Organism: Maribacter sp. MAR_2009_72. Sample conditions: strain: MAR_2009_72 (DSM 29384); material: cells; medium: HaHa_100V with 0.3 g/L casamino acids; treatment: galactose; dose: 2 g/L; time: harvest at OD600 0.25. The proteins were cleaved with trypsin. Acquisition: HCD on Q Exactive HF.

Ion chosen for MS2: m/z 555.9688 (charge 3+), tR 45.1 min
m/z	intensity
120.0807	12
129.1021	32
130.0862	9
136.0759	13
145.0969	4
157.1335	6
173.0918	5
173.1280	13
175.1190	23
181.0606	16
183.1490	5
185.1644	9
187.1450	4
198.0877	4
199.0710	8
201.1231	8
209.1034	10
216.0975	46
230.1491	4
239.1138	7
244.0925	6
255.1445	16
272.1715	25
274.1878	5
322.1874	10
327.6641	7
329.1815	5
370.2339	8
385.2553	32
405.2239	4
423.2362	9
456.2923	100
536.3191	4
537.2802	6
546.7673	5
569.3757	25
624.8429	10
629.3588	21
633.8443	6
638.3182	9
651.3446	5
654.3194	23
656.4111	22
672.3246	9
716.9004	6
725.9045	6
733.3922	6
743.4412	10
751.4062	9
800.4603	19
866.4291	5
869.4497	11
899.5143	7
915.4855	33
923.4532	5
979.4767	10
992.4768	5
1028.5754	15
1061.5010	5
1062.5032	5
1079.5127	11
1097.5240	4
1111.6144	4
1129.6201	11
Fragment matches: {"y(1) +R": 175.1190, "y(2) +P": 272.1715, "y(3) +L": 385.2553, "y(4) +A": 456.2923, "y(5) +L": 569.3757, "y(6) +S": 656.4111, "y(7) +S": 743.4412, "y(8) +G": 800.4603, "y(9) +N(+0.98)": 915.4855, "y(10) +L": 1028.5754, "y(11) +T": 1129.6201, "y(12)++ +H": 633.8443, "y(14)++ +LA": 725.9045, "b(2) +SQ": 216.0975, "b(3) +L": 329.1815, "b(5) +AH": 537.2802, "b(6) +T": 638.3182, "b(7) +L": 751.4062, "b(8) +N(+0.98)": 866.4291, "b(9) +G": 923.4532, "b(11) +SS": 1097.5240, "y(2)-NH3": 255.1445, "y(11)-H2O": 1111.6144, "y(12)-H2O++": 624.8429, "y(14)-H2O++": 716.9004, "b(2)-H2O": 198.0877, "b(2)-NH3": 199.0710, "b(7)-H2O": 733.3922, "b(10)-H2O": 992.4768, "b(11)-H2O": 1079.5127, "internal-SL-CO": 173.1280, "internal-SL": 201.1231, "internal-AH": 209.1034, "internal-HT": 239.1138, "internal-LAH": 322.1874, "internal-LAHT": 423.2362}
Peptide call: SQLAHTLN(+0.98)GSSLALPR - near certain
Modifications: deamidation on N8; Elemental formula: C71H120N22O24; Precursor mass error: -0.0 ppm; Backbone bonds with an ion: 14 of 15; Residues the ladder does not order: S1-Q2